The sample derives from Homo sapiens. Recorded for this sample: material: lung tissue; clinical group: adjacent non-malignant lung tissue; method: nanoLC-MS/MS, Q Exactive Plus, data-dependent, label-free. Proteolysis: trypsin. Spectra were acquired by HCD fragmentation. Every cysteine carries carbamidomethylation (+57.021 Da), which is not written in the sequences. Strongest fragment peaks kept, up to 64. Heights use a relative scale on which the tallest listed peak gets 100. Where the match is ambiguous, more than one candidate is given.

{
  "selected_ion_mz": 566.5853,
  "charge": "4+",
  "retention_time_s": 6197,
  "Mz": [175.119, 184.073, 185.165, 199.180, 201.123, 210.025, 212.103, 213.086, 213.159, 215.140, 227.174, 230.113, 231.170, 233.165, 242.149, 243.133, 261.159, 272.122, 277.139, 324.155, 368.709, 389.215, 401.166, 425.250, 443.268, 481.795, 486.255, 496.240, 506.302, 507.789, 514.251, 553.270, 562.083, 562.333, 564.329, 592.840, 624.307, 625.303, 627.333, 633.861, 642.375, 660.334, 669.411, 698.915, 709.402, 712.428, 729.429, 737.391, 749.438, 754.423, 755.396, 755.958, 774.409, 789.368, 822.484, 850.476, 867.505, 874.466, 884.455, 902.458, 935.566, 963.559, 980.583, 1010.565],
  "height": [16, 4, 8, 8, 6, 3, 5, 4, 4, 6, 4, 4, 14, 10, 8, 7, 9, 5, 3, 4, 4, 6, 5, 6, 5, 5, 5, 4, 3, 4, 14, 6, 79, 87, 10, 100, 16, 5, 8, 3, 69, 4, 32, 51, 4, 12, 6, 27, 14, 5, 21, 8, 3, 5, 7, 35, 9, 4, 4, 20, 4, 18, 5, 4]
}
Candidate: QEGVRALILVGLERVVNLER (prob. 0.99)
Calculated mass: 2262.3172 Da
Error: -2.3 ppm
Share of listed intensity explained: 75%
Cleavages seen: 11 of 19
Organism: Homo sapiens
Measured neutral mass: 2262.312 Da
Residues the ladder does not order: G3-L7, V15-E19
Fragment matches: 175.119 [y1]; 185.165 [int LV-CO]; 199.180 [int LI-CO]; 213.159 [int LV]; 215.140 [int LE-CO]; 227.174 [int LI]; 230.113 [a2]; 243.133 [int LE]; 277.139 [b5-NH3++]; 368.709 [b7-H2O++]; 425.250 [b8-H2O++]; 443.268 [y7++]; 481.795 [b9-H2O++]; 507.789 [y8++]; 553.270 [b5-NH3]; 562.083 [precursor-H2O++++]; 562.333 [precursor-NH3++++]; 564.329 [y9++]; 592.840 [y10++]; 624.307 [b6-NH3]; 633.861 [y11-NH3++]; 642.375 [y11++]; 669.411 [y18+++]; 698.915 [y12++]; 712.428 [y19+++]; 729.429 [y6]; 737.391 [b7-NH3]; 754.423 [b7]; 850.476 [b8-NH3]; 867.505 [b8]; 963.559 [b9-NH3]; 980.583 [b9]